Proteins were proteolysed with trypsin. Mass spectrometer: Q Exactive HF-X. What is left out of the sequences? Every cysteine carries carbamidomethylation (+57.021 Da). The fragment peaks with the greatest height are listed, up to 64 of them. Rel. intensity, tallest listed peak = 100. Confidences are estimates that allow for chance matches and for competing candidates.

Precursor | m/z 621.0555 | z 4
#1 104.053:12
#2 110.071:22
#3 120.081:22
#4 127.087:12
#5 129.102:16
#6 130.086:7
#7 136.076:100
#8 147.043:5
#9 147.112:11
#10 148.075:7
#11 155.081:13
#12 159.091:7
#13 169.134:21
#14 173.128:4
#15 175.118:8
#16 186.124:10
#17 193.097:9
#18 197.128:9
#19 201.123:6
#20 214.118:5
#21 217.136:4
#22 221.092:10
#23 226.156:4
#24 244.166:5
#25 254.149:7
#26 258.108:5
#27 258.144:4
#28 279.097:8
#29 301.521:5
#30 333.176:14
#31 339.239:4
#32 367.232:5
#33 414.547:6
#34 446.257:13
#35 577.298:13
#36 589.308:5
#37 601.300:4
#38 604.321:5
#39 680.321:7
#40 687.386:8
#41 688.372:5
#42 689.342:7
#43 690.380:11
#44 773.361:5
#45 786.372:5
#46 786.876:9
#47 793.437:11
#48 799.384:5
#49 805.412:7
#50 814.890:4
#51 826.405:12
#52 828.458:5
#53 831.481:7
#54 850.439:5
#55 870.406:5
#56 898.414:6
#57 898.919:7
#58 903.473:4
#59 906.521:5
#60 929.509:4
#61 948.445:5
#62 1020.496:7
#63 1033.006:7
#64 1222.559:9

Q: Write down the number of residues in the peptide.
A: Residues: 23.

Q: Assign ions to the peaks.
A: 147.112 -> y1 +K; 333.176 -> y3 +GE; 446.257 -> y4 +L; 577.298 -> y5 +M; 690.380 -> y6 +L; 805.412 -> y7 +D; 1020.496 -> y9 +TN; 1222.559 -> y11 +SD; 680.321 -> y12²⁺ +H; 898.414 -> y16²⁺; 1033.006 -> y19²⁺ +GLV; 221.092 -> b2 +YG; 129.102 -> y1-H2O; 130.086 -> y1-NH3; 258.144 -> y2-H2O; 193.097 -> a2; 127.087 -> internal-GP-CO; 155.081 -> internal-GP; 169.134 -> internal-PV-CO; 197.128 -> internal-PV; 254.149 -> internal-GPV; 367.232 -> internal-PVGL; 104.053 -> immonium M; 110.071 -> immonium H; 136.076 -> immonium Y; 898.919 -> y16²⁺+i

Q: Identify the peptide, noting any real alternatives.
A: YGPVGLVHIDAHSDTNDLMLGEK
Confidence: 99%